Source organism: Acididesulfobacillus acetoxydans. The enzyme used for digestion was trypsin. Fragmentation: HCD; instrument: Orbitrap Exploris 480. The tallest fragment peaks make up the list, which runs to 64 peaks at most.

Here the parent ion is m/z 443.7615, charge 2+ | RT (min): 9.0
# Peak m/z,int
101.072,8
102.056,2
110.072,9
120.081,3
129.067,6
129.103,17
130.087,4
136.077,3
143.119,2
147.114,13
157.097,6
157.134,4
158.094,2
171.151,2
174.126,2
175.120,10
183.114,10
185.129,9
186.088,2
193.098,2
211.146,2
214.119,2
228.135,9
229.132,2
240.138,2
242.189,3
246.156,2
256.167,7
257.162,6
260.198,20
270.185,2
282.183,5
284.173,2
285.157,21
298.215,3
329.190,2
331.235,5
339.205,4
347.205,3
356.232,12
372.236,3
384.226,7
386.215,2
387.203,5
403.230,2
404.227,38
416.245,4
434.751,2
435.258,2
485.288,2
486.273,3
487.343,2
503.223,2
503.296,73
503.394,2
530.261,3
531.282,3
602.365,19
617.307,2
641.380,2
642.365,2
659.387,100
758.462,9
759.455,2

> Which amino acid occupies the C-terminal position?
R = arginine.

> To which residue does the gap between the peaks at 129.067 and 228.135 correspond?
gap=99.068; residue=valine (V); residue mass=99.068

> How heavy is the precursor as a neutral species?
A neutral mass of 885.508 Da follows from (m/z − 1.00728) × 2.

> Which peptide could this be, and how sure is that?
GAVGVVGTAR, 99%

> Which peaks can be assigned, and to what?
a2	101.072
b2	129.067
VG-CO internal	129.103
VG internal	157.097
y1-NH3	158.094
y1	175.120
b3	228.135
y2-NH3	229.132
y2	246.156
VGV internal	256.167
a4	257.162
b4	285.157
y3	347.205
a5	356.232
b5	384.226
y4-H2O	386.215
y4-NH3	387.203
y4	404.227
y5-H2O	485.288
y5-NH3	486.273
y5	503.296
y6	602.365
y7-H2O	641.380
y7-NH3	642.365
y7	659.387
y8	758.462

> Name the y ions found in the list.
y1, y2, y3, y4, y5, y6, y7 and y8.

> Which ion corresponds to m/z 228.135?
That peak, m/z 228.135, is b3: the first 3 residues (GAV), charge 1+.

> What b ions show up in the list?
b2, b3, b4 and b5.